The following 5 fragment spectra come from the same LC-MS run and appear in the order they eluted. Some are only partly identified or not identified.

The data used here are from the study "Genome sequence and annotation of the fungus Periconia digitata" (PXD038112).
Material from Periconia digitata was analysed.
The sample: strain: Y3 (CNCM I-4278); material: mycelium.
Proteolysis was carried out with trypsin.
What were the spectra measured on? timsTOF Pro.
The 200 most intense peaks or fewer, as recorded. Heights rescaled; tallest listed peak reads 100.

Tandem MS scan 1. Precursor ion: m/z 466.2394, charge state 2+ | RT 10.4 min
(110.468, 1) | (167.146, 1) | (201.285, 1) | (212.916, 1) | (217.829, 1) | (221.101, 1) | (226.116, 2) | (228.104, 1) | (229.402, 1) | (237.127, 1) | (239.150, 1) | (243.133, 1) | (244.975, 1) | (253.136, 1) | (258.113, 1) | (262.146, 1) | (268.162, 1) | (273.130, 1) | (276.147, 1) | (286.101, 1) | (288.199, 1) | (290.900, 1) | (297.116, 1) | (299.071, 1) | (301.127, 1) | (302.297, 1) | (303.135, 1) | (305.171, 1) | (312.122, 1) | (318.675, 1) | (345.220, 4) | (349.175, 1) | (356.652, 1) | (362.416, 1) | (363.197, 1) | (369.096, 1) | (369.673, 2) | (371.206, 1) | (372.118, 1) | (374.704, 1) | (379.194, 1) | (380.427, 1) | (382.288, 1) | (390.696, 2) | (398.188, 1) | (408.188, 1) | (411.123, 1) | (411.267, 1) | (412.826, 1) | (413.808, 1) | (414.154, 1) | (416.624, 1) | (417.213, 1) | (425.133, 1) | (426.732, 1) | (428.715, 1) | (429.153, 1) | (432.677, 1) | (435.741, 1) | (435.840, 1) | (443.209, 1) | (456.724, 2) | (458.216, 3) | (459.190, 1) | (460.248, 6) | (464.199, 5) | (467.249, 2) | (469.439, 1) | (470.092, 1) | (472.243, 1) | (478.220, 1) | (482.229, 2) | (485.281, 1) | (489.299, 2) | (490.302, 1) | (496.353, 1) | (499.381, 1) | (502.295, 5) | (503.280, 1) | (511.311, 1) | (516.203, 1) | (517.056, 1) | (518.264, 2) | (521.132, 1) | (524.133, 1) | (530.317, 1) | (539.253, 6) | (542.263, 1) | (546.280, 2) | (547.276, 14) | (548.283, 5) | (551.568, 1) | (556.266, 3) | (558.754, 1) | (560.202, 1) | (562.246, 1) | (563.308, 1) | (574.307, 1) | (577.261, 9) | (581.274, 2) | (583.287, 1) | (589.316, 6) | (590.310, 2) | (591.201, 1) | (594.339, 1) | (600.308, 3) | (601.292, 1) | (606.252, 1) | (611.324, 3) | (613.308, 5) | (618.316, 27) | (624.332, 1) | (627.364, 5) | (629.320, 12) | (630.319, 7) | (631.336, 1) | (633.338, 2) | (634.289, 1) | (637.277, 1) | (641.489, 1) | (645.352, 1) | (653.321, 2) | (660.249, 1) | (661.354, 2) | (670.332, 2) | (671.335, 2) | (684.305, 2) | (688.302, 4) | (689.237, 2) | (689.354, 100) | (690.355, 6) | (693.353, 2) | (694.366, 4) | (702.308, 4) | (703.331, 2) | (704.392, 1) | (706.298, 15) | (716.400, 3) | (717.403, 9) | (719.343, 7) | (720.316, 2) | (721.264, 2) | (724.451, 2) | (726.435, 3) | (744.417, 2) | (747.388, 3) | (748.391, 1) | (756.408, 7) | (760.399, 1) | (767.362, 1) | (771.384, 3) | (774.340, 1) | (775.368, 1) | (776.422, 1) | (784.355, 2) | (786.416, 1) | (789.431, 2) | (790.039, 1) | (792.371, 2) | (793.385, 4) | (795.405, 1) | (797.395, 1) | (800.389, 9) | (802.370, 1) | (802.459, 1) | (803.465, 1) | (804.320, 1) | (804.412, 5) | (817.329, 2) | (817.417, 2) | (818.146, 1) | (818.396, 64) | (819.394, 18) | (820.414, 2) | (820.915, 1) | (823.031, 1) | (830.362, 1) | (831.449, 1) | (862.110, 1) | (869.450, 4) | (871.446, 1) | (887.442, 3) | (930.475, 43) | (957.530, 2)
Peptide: IEAASDAVR [probable]
PTMs: none; Elemental formula: C38H66N12O15; Precursor mass error: -13.7 ppm; Source protein: VPS9 domain-containing protein (PDIGIT_LOCUS13693, A0A9W4UQL6); Measured neutral mass: 930.464 Da
Marked peaks:
ion	m/z
y3+ +AVR	345.220
y4+ +D	460.248
y5+ +S	547.276
y6+ +A	618.316
y7+ +A	689.354
y8+ +E	818.396
b2+ +IE	243.133
b5+ +AAS	472.243
y6-H2O+	600.308
y6-NH3+	601.292
y8-H2O+	800.389
y5+ 13C	548.283
y7+ 13C	690.355
y8+ 13C	819.394

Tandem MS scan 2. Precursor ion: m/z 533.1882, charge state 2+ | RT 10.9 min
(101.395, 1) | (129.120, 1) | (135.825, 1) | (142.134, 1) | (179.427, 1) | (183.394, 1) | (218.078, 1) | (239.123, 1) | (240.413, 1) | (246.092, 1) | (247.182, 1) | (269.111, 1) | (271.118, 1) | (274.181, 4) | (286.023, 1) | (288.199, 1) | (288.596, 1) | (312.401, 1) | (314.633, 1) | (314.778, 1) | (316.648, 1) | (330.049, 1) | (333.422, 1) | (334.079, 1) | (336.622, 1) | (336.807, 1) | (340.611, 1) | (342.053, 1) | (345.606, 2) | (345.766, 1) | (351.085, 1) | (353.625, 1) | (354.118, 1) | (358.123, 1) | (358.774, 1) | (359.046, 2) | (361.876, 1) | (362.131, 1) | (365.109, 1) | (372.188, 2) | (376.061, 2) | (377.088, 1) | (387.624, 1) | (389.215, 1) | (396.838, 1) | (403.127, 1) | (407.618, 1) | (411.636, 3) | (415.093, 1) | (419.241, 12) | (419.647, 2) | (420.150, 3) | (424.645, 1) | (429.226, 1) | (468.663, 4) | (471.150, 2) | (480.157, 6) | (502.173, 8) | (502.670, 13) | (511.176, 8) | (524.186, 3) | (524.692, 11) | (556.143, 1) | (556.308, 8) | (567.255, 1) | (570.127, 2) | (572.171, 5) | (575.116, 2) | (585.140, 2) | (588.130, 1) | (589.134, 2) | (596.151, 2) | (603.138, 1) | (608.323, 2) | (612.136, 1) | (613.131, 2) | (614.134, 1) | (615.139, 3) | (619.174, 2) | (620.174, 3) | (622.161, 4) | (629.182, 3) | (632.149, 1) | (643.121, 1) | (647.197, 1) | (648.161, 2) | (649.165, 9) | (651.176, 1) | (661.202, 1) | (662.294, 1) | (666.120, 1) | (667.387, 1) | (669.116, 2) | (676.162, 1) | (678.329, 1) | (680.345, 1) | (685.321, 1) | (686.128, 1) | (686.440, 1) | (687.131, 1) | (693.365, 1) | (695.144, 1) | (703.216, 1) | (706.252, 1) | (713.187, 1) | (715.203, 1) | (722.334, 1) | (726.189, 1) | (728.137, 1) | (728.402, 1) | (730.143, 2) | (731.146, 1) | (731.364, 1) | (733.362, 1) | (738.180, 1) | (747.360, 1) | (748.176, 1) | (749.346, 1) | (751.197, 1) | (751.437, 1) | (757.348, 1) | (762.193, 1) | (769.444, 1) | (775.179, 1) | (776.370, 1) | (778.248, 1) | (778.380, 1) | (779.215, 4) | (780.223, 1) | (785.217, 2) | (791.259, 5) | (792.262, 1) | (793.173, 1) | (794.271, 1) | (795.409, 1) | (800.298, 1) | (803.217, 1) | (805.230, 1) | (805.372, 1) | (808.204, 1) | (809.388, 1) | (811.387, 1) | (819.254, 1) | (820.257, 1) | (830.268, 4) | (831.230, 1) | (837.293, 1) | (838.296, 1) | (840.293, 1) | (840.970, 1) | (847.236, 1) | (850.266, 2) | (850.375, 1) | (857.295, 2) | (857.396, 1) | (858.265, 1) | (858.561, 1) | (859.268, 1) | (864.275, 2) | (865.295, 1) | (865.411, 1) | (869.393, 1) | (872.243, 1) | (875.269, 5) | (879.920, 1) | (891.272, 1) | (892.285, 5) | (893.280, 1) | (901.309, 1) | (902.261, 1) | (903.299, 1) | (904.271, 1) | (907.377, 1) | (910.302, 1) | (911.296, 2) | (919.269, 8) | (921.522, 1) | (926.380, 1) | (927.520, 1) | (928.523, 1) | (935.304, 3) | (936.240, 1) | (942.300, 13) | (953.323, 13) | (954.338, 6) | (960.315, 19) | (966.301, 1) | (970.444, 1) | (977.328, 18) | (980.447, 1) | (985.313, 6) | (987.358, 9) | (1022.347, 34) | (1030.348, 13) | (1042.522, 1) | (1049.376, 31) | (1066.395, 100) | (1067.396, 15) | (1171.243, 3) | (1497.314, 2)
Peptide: no confident match
Measured neutral mass: 1064.362 Da

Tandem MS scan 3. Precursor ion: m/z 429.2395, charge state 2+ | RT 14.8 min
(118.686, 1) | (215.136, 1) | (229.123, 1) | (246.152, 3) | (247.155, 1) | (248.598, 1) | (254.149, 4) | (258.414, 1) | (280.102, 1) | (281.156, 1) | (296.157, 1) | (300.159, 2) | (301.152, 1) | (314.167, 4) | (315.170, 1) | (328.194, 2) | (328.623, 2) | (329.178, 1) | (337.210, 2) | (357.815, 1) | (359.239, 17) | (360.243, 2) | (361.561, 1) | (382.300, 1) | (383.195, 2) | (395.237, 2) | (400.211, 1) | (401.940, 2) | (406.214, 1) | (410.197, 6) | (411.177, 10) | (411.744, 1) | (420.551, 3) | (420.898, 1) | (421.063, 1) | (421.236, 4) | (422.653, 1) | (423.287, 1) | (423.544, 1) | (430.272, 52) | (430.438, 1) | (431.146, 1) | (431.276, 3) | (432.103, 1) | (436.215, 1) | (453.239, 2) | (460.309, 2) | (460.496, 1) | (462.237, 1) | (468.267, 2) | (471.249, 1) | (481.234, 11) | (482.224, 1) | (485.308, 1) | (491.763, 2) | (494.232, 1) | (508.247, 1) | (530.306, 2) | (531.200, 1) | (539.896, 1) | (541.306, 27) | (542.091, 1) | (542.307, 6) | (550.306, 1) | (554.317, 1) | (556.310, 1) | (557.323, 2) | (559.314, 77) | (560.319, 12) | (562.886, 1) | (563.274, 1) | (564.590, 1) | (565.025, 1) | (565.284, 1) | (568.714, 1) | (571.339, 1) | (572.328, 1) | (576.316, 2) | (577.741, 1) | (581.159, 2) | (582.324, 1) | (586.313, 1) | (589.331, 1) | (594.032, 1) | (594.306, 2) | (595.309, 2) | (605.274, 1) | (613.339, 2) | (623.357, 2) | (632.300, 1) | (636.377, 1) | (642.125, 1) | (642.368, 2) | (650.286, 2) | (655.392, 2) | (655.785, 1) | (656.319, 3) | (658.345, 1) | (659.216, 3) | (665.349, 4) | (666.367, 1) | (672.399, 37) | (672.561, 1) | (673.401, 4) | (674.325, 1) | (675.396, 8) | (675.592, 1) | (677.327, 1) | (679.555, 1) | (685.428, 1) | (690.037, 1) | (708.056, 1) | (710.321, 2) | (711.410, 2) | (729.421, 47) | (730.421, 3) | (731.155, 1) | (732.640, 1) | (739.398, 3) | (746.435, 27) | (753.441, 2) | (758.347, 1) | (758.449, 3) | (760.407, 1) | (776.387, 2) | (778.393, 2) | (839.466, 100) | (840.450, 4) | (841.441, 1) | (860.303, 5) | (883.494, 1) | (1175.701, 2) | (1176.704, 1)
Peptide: QGLEAIAR [probable]
PTMs: none; Elemental formula: C36H64N12O12; Precursor mass error: -14.2 ppm; Source protein: T-complex protein 1 subunit beta (PDIGIT_LOCUS14949, A0A9W4XRN8); Measured neutral mass: 856.464 Da
Marked peaks:
ion	m/z
y2+ +AR	246.152
y3+ +I	359.239
y5+ +EA	559.314
y6+ +L	672.399
y7+ +G	729.421
y5-H2O+	541.306
y6-NH3++	328.194
y7-H2O+	711.410
b3-H2O+	281.156
b4-H2O+	410.197
b4-NH3+	411.177
b5-H2O+	481.234
b5-NH3+	482.224
b7-H2O+	665.349
internal-LEA-H2O	296.157
internal-LEA	314.167
y2+ 13C	247.155
internal-LEA 13C	315.170
y3+ 13C	360.243
y5-H2O+ 13C	542.307
y5+ 13C	560.319
y6+ 13C	673.401
y7+ 13C	730.421

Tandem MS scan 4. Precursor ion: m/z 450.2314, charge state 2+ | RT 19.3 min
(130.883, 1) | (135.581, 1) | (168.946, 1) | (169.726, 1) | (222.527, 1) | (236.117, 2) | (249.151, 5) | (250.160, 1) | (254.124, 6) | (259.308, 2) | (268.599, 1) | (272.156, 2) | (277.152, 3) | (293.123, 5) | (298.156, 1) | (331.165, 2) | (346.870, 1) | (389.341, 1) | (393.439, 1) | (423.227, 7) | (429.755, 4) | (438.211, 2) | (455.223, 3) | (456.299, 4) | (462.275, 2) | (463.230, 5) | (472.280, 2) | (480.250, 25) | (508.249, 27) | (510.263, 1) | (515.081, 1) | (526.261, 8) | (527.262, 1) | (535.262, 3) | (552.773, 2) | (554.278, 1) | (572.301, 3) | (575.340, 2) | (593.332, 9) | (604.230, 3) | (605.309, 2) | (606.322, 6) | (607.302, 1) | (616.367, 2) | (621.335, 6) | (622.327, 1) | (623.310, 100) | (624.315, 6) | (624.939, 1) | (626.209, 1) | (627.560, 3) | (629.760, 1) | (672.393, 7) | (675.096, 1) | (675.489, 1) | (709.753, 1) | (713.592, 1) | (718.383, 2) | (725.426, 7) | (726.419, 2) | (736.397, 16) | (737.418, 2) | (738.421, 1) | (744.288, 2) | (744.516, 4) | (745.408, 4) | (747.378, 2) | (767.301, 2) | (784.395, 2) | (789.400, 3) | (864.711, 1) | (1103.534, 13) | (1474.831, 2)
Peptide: unassigned
Measured neutral mass: 898.448 Da

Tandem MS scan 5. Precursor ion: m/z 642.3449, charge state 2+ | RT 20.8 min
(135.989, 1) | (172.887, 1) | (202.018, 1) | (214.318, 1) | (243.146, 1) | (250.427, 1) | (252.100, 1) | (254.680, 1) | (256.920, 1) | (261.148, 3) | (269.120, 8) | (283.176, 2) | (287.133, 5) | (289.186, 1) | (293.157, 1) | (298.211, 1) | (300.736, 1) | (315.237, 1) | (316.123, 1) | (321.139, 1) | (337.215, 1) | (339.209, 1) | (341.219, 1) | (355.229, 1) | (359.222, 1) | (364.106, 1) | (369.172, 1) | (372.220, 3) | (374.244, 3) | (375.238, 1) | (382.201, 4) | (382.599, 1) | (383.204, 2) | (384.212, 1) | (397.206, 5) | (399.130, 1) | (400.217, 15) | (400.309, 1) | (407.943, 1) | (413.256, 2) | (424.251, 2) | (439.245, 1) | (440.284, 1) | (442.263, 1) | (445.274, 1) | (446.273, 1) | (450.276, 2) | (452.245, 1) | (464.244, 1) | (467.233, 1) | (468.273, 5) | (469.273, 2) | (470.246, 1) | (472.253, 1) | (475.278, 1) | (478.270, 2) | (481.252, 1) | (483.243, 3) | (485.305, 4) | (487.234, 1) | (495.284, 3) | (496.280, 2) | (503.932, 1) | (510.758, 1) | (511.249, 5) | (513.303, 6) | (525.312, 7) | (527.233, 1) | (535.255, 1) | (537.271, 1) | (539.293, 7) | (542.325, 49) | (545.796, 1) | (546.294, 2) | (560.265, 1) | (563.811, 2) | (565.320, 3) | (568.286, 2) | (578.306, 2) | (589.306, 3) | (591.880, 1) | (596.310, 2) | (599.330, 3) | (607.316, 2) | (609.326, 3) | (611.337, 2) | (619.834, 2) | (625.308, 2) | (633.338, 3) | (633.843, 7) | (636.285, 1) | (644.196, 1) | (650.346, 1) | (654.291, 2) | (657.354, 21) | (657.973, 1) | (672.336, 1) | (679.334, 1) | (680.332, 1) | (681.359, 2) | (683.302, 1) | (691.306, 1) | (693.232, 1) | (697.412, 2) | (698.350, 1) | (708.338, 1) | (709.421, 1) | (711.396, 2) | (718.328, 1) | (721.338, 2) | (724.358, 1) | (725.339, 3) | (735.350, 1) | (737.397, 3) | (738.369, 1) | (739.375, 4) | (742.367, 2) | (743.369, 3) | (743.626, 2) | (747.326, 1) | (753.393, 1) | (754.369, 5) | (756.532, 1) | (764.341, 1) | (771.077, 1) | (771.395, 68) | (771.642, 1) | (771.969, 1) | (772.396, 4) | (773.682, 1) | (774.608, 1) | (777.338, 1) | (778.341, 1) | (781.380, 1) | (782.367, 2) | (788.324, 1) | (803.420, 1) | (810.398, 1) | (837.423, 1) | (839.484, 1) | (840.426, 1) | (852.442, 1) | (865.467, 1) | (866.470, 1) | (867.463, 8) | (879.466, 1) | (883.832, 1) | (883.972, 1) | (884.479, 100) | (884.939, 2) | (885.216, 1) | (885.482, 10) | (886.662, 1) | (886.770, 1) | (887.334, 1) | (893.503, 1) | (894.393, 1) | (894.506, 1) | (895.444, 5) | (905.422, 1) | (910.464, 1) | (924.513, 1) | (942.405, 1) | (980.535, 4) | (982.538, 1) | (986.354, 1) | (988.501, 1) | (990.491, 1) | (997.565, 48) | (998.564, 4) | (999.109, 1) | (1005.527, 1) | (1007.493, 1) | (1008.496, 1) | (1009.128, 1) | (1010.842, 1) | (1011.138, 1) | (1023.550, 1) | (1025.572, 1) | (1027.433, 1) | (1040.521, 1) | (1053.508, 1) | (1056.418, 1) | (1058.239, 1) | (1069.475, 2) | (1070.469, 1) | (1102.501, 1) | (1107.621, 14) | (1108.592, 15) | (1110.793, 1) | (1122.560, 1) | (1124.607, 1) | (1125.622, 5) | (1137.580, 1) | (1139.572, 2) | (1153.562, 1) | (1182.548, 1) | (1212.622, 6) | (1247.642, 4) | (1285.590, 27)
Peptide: no reliable match
Measured neutral mass: 1282.675 Da